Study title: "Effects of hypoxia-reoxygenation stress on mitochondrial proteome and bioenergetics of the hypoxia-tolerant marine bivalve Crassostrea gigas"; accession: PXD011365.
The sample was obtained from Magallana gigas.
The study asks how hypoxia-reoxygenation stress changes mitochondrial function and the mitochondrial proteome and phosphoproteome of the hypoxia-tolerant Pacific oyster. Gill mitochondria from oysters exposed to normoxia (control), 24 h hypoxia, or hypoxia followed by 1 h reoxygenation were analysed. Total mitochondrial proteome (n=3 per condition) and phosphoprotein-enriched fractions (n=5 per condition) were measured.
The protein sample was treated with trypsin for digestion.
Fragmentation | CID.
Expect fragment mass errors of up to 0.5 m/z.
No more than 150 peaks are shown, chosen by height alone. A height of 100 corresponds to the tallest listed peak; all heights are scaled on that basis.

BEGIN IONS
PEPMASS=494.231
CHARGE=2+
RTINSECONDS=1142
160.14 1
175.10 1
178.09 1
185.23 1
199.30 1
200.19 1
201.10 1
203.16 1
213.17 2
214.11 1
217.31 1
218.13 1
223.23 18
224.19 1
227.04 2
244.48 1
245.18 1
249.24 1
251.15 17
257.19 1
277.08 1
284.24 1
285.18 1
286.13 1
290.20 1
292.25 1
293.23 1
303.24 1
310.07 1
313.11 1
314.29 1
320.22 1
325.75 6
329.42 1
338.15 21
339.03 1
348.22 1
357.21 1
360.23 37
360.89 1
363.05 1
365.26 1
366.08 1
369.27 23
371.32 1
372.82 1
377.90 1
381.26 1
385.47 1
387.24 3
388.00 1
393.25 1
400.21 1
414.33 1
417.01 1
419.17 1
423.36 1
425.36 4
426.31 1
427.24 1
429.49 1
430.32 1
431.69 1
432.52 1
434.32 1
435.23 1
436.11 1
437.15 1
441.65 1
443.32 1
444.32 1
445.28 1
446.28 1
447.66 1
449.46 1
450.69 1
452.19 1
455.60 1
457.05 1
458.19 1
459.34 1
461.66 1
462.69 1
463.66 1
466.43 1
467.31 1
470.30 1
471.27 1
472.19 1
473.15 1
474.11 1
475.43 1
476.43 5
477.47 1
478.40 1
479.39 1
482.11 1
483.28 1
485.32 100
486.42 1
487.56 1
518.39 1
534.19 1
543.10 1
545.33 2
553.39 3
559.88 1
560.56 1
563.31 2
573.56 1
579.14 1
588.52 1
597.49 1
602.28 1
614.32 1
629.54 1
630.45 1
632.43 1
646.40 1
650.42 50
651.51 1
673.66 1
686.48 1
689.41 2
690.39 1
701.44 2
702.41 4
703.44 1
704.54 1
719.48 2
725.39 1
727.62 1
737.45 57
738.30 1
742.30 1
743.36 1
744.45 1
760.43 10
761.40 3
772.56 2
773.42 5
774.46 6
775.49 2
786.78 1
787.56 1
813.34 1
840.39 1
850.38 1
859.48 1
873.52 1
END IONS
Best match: SYSPGASYR [confident]
Elemental formula: C43H62N12O15 | Calculated mass: 986.4458 Da
Fragment assignments:
ion	m/z
y3	425.36
y5	553.39
y6	650.42
y6++	325.75
y7	737.45
y7++	369.27
b2	251.15
y7-H2O++	360.23
a2	223.23
b3 or y2	338.15
p-H2O++	485.32
y3 13C	426.31
y6 13C	651.51
y7 13C	738.30